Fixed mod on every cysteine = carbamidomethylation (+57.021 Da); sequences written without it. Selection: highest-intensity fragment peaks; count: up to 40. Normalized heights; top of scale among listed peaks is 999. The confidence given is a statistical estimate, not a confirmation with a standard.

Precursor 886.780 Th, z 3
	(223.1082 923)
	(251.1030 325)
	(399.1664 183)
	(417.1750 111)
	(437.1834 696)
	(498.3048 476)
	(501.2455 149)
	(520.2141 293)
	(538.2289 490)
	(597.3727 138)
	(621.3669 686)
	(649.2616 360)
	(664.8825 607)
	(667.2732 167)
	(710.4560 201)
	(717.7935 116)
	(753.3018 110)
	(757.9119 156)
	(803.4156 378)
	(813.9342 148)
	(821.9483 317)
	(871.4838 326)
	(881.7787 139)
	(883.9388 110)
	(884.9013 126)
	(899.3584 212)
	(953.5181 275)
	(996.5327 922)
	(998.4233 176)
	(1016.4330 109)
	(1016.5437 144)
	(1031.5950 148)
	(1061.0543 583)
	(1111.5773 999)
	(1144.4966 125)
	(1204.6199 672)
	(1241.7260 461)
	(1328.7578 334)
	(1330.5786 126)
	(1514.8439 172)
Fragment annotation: 498.30 = y4, 597.37 = y5, 710.46 = y6, 1031.60 = y9, 1241.73 = y11, 621.37 = y11²⁺, 1328.76 = y12, 664.88 = y12²⁺, 1514.84 = y13, 821.95 = y14²⁺, 871.48 = y15²⁺, 996.53 = y17²⁺, 1061.05 = y18²⁺, 1111.58 = y19²⁺, 1204.62 = y20²⁺, 803.42 = y20³⁺, 251.10 = b2, 437.18 = b3, 538.23 = b4, 667.27 = b5, 1016.43 = b8, 1144.50 = b9, 1330.58 = b10, 520.21 = b4-H2O, 649.26 = b5-H2O, 899.36 = b7-H2O, 998.42 = b8-H2O, 223.11 = a2, 399.17 = int. WTE-H2O, 417.18 = int. WTE, 501.25 = int. VQWS
Call: SYWTESYVQWSPIGTYLVTLHK (confidence 99%)
Modifications: none
Molecular formula: C127H180N28O35
Share of listed intensity explained: 90%
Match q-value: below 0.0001
Measured neutral mass: 2657.318 Da
Residues the ladder does not order: S1-Y2, S6-Y7, P12-I13, G14-Y16, T19-K22

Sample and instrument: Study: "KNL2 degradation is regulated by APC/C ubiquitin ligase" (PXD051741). Sample organism: Arabidopsis thaliana. Conditions of this sample: extract: IgG bead affinity purification, in-gel tryptic digest. The proteins were cleaved with trypsin. MS instrument: maXis.